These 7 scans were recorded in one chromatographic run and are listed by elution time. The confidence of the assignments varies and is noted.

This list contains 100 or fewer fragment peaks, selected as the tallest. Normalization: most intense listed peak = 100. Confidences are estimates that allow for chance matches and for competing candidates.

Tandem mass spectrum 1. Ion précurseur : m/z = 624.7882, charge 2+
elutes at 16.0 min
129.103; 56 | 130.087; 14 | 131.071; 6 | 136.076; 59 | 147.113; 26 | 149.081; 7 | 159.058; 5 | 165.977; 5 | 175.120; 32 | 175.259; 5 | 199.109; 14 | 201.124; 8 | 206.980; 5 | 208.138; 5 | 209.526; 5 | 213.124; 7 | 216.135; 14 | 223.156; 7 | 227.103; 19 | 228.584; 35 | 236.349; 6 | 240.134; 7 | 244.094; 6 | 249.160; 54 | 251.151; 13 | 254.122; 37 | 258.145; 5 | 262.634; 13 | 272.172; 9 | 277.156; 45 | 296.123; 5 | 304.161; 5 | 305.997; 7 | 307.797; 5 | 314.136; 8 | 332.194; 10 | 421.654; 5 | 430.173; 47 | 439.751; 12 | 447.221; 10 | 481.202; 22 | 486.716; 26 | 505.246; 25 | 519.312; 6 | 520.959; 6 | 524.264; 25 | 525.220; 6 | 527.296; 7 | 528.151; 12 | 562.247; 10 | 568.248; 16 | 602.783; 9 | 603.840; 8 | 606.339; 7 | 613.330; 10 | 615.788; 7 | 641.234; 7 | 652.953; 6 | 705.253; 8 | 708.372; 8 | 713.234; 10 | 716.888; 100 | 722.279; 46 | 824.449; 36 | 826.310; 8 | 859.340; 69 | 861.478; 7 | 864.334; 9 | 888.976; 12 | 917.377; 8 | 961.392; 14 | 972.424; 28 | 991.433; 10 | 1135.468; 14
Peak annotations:
- 129.103: y1-H2O
- 130.087: y1-NH3
- 136.076: immonium Y
- 147.113: y1
- 223.156: int(IH-CO)
- 249.160: a2
- 251.151: int(IH)
- 258.145: y2-NH3
- 277.156: b2
- 332.194: y3
- 430.173: y7++
- 447.221: y4
- 486.716: y8++
- 527.296: b4
- 528.151: int(HC[+57.0215]DD)
- 562.247: y5
- 568.248: y9++
- 615.788: p-H2O++
- 705.253: y6-NH3
- 722.279: y6
- 859.340: y7
- 917.377: b7
- 972.424: y8
First choice: IYIHC[+57.0215]DDGQK, 0.99

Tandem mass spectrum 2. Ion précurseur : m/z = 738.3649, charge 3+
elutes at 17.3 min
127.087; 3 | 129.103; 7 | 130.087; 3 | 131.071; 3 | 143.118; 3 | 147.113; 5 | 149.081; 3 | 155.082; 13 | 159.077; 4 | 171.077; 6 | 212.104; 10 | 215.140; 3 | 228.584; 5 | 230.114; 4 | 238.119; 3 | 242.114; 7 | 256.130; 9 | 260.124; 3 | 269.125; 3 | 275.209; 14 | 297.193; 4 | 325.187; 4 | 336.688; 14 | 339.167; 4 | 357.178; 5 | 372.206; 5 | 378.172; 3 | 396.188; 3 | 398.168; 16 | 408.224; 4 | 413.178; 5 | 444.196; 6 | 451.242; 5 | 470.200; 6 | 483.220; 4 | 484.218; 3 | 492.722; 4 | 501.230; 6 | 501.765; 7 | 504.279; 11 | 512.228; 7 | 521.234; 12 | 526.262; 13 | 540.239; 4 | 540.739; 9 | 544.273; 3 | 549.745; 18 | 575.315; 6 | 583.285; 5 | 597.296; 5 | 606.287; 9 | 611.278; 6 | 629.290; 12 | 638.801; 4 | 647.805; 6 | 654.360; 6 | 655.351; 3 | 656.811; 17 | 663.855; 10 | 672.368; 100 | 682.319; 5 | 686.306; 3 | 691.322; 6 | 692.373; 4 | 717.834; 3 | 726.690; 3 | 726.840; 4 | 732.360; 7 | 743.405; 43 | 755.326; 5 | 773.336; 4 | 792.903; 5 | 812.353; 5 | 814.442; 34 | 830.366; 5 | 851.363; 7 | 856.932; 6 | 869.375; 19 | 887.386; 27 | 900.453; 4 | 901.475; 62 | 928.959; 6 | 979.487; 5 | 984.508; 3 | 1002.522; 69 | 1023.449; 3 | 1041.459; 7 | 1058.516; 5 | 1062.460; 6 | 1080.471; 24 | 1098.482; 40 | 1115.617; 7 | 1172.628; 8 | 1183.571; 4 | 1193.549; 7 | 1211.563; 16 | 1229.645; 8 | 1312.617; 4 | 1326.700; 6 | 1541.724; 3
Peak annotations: nothing assigned
First choice: none found

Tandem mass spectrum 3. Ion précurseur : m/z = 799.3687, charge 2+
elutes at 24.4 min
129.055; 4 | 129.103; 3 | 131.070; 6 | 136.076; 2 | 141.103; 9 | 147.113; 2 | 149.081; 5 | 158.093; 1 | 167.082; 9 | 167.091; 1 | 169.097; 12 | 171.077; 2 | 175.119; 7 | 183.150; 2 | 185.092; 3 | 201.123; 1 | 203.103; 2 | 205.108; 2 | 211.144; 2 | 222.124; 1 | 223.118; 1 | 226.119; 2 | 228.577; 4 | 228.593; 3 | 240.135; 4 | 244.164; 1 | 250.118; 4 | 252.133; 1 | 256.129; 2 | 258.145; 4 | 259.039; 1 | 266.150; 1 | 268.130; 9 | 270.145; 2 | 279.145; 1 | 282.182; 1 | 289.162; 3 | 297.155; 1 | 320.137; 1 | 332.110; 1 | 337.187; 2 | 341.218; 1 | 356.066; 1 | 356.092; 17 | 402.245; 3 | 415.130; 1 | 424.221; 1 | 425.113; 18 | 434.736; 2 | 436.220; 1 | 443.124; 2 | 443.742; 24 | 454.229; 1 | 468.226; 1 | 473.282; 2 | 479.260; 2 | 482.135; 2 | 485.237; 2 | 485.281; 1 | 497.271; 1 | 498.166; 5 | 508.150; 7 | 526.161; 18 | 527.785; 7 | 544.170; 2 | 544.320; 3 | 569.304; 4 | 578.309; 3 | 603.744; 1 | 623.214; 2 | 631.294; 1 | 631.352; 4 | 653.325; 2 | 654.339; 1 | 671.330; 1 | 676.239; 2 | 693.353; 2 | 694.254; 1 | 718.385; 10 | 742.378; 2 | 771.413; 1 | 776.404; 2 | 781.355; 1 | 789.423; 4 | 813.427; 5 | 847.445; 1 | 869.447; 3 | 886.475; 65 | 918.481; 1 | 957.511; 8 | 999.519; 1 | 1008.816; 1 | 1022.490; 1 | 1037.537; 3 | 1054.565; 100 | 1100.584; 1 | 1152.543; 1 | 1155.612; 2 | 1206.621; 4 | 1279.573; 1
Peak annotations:
- 141.103: int(PA-CO)
- 158.093: y1-NH3
- 167.082: int(PS-H2O)
- 169.097: int(PA)
- 175.119: y1
- 185.092: int(PS)
- 240.135: int(APA)
- 252.133: int(TPA-H2O)
- 256.129: int(PAS)
- 259.039: b2
- 266.150: int(PAP)
- 270.145: int(TPA)
- 289.162: y2
- 337.187: int(PAPA)
- 356.092: b3
- 402.245: y3
- 415.130: a4
- 424.221: int(PAPAS)
- 425.113: b4-H2O
- 434.736: y9-H2O++
- 443.124: b4
- 443.742: y9++
- 454.229: int(PSTPA)
- 473.282: y4
- 479.260: y10++
- 485.237: int(PASSAA)
- 526.161: b5-H2O
- 527.785: y11++
- 544.170: b5
- 544.320: y5
- 569.304: y12-H2O++
- 578.309: y12++
- 623.214: b6-H2O
- 631.352: y6
- 694.254: b7-H2O
- 718.385: y7
- 771.413: y8-H2O
- 789.423: y8
- 869.447: y9-NH3
- 886.475: y9
- 957.511: y10
- 1037.537: y11-NH3
- 1054.565: y11
- 1155.612: y12
First choice: C[+39.9949]DPSTPAPASSAALNR, 0.75 or other, 0.25

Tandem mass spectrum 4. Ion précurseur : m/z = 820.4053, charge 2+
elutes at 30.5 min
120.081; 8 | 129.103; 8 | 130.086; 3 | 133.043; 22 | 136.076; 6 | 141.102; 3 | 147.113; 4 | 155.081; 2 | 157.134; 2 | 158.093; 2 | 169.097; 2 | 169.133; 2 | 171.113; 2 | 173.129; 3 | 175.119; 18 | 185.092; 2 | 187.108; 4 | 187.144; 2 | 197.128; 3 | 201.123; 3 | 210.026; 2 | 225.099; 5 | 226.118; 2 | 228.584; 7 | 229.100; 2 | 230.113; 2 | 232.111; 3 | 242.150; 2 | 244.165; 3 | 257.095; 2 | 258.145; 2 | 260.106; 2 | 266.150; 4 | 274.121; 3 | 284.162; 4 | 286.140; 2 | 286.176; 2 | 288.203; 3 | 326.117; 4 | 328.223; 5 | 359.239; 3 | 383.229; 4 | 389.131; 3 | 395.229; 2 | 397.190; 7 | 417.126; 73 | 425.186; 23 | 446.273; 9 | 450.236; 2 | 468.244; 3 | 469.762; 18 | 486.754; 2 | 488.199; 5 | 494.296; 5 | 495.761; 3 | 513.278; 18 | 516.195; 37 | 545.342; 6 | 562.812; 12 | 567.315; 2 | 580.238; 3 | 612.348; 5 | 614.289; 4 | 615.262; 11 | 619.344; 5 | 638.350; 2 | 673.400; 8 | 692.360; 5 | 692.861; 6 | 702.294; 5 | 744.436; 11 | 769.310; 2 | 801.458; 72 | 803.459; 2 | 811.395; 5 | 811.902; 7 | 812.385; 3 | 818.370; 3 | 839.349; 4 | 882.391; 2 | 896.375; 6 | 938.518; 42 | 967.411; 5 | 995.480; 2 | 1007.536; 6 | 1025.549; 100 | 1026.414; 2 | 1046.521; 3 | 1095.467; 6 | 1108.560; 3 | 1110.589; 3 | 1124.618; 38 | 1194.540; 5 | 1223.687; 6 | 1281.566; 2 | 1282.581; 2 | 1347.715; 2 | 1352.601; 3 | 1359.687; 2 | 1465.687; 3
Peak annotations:
- 133.043: immonium C(cam)
- 158.093: y1-NH3
- 169.097: int(VS-H2O)
- 175.119: y1
- 187.108: int(VS)
- 225.099: int(SH)
- 229.100: a2
- 232.111: int(C[+57.0215]V-CO)
- 257.095: b2
- 258.145: int(VSA)
- 260.106: int(C[+57.0215]V)
- 274.121: int(IC[+57.0215])
- 286.176: int(VVS)
- 288.203: y2
- 359.239: y3
- 389.131: a3
- 417.126: b3
- 446.273: y4
- 469.762: y9++
- 488.199: a4
- 513.278: y10++
- 516.195: b4
- 545.342: y5
- 562.812: y11++
- 612.348: y12++
- 615.262: b5
- 673.400: y6
- 692.360: y13++
- 692.861: y13++ isotope
- 702.294: b6
- 744.436: y7
- 801.458: y8
- 811.395: p-H2O++
- 811.902: p-H2O++ isotope
- 839.349: b7
- 896.375: b8
- 938.518: y9
- 967.411: b9
- 1007.536: y10-H2O
- 1025.549: y10
- 1095.467: b10
- 1124.618: y11
- 1194.540: b11
- 1223.687: y12
- 1281.566: b12
- 1352.601: b13
- 1465.687: b14
First choice: C[+39.9949]IC[+57.0215]VVSHGAQVSALR, 0.75 or other, 0.25

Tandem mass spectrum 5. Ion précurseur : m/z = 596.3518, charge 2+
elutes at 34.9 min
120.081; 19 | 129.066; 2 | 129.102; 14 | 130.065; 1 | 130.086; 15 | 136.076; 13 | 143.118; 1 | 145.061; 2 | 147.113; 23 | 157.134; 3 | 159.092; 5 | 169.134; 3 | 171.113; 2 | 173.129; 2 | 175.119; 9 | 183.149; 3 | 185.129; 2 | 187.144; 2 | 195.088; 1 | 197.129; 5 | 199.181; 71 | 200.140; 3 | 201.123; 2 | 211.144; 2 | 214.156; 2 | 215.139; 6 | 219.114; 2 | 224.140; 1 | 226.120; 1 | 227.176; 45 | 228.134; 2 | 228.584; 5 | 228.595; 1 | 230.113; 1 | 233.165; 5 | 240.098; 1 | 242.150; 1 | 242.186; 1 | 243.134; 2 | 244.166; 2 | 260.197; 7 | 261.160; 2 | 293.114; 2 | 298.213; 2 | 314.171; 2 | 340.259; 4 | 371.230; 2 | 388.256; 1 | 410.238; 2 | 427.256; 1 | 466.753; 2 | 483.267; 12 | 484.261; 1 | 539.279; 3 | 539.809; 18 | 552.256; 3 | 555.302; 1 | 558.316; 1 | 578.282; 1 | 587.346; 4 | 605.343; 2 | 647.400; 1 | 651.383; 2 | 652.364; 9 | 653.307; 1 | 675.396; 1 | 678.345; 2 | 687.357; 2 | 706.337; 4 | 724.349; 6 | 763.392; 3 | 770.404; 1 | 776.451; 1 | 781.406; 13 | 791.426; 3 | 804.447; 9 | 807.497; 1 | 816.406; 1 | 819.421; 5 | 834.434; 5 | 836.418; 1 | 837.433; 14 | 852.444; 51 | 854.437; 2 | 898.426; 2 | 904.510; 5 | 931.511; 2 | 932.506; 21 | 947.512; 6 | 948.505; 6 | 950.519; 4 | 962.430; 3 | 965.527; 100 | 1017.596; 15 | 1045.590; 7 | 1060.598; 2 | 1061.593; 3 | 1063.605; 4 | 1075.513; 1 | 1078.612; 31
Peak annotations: nothing assigned
First choice: no confident match

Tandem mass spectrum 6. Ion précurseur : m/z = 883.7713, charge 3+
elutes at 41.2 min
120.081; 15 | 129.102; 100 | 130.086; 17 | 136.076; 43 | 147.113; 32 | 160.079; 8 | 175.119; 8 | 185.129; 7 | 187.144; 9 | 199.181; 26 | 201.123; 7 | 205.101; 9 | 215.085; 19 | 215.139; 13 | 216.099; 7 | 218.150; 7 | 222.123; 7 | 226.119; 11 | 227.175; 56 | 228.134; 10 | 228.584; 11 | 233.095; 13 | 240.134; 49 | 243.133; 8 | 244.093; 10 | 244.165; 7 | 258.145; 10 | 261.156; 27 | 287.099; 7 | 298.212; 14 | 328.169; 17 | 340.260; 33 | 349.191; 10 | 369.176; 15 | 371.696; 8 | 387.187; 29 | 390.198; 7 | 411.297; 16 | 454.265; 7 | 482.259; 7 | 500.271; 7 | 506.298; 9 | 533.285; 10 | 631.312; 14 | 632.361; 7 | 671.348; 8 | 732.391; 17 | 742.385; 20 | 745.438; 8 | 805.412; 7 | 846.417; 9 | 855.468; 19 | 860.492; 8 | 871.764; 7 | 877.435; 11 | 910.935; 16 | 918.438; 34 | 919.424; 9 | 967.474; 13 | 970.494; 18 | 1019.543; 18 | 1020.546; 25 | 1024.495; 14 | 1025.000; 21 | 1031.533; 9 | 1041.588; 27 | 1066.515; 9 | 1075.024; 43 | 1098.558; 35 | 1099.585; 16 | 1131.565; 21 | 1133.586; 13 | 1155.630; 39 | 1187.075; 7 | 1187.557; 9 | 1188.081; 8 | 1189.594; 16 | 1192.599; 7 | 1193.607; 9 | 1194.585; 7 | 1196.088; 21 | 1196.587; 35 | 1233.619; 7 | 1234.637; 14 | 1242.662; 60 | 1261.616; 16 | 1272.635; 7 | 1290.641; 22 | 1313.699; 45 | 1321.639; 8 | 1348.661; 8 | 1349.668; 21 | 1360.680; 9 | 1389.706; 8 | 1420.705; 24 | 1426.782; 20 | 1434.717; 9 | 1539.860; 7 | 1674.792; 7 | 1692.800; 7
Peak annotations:
- 120.081: immonium F
- 129.102: y1-H2O
- 130.086: y1-NH3
- 147.113: y1
- 240.134: b2-H2O
- 258.145: b2
- 261.156: y2
- 369.176: b3-H2O
- 387.187: b3
- 390.198: y3
- 482.259: b4-H2O
- 500.271: b4
- 846.417: y13++
- 877.435: p-H2O+++
- 910.935: y14++
- 967.474: y15++
- 1024.495: y16++
- 1025.000: y16++ isotope
- 1066.515: y17-NH3++
- 1075.024: y17++
- 1131.565: y18++
- 1187.075: y19-H2O++
- 1192.599: y9
- 1193.607: y9 isotope
- 1194.585: b19++
- 1196.088: y19++
- 1196.587: b10-H2O
- 1321.639: y10
- 1434.717: y11
- 1674.792: y13-NH3
First choice: EKEITNLEEQLEQFREELENK as its M+1 isotope, 0.99

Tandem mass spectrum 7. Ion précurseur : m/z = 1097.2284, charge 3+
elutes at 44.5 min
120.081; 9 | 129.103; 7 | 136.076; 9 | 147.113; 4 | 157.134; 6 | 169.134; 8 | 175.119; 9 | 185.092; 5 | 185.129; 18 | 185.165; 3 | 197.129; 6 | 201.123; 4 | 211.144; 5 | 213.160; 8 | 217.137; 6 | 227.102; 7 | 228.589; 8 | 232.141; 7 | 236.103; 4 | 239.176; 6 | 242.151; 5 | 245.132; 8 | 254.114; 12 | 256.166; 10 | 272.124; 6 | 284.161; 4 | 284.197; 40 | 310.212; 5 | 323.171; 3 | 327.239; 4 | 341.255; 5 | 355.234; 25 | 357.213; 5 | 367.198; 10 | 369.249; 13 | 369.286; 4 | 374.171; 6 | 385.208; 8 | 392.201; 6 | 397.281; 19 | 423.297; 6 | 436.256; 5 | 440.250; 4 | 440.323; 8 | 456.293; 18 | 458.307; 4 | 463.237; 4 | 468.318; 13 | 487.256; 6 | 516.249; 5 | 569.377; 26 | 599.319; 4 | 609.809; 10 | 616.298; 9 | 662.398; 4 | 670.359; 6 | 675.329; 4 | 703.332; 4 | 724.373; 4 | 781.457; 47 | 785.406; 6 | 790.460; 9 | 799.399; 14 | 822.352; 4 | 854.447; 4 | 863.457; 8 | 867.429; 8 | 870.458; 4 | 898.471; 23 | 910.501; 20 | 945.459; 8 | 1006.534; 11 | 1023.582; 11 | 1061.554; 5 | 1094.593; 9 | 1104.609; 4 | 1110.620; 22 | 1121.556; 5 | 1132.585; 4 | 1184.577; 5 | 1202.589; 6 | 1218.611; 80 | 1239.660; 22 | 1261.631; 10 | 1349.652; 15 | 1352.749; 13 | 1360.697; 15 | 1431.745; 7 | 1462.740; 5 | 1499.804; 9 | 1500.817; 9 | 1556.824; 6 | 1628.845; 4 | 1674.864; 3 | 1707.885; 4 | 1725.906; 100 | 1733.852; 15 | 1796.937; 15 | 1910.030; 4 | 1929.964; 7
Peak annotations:
- 120.081: immonium F
- 136.076: immonium Y
- 175.119: y1
- 217.137: a2
- 232.141: y2
- 242.151: int(GAL)
- 245.132: b2
- 254.114: int(PSS-H2O)
- 272.124: int(PSS)
- 284.161: int(VPS)
- 284.197: int(LLG)
- 323.171: int(APPG)
- 385.208: int(PSSL)
- 392.201: b3
- 436.256: int(PPGAL)
- 458.307: y4
- 463.237: b4
- 516.249: int(PSSLM)
- 599.319: int(PPGALY)
- 609.809: y11++
- 662.398: y6
- 675.329: y12++
- 785.406: b8
- 790.460: y7
- 867.429: y16++
- 1006.534: y9
- 1061.554: b10
- 1121.556: y10
- 1132.585: b11
- 1218.611: y11
- 1261.631: b12
- 1349.652: y12
- 1360.697: b13
- 1462.740: y13
- 1556.824: b15
- 1733.852: y16
- 1929.964: y18
First choice: MLFAPPGALYAEVPVPSSLMPDTDQGFLLGR, 0.99

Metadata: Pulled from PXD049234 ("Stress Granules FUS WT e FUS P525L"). Species of origin: Homo sapiens. Sample details: material: stress granule immunoprecipitate; genotype: FUS P525L; treatment: anti-GFP pull-down (GFP-G3BP1); stress: sodium arsenite 0.5 mM. Digestion protease: trypsin. Recorded with HCD fragmentation (instrument: Orbitrap Exploris 480).